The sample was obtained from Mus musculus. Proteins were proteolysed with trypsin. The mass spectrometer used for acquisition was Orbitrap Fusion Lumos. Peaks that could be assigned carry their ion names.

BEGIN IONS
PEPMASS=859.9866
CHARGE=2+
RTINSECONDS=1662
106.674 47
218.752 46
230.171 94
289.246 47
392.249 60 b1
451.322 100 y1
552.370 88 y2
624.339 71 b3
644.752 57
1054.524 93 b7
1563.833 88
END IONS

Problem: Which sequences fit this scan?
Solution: [+304.2071]-SMTQSNTLTK[+304.2071] (very strong, 99%)